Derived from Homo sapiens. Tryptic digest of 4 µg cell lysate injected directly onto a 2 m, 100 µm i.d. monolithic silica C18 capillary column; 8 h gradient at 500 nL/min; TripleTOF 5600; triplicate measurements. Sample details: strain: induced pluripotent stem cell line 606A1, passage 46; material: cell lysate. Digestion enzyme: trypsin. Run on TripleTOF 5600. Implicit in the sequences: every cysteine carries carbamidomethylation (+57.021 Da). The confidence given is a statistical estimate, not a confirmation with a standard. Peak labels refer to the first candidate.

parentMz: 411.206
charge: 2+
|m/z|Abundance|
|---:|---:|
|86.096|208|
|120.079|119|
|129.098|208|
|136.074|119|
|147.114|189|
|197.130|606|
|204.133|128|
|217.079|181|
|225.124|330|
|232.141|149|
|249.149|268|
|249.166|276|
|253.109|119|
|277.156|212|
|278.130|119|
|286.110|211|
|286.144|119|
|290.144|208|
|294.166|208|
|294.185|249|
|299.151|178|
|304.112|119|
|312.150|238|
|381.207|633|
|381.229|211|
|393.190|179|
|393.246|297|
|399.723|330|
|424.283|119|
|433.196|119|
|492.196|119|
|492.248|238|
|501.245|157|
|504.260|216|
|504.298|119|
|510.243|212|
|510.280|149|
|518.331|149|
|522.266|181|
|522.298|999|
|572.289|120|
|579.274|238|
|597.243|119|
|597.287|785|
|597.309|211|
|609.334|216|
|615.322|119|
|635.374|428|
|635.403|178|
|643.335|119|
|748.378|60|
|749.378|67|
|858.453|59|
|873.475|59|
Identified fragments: y1 +K 147.114, y2 +F 294.185, y3 +S 381.207, y5 +SE 597.287, y5^2+ 299.151, b2 +[Gln->pyro-Glu]-QL 225.124, b3 +S 312.150, y2-NH3 277.156, y4-H2O 492.248, y5-H2O 579.274, y5-H2O^2+ 290.144, a2 197.130, internal-SES 304.112, Imm-L/I 86.096, Imm-F 120.079
Possible sequences:
1. [Gln->pyro-Glu]-QLSESFK	strong, 95%
Formula: C37H56N8O13 | Matched intensity: 38% | Cleavages seen: 5 of 6 | Protein's organism: Homo sapiens | Measured neutral mass: 820.397 Da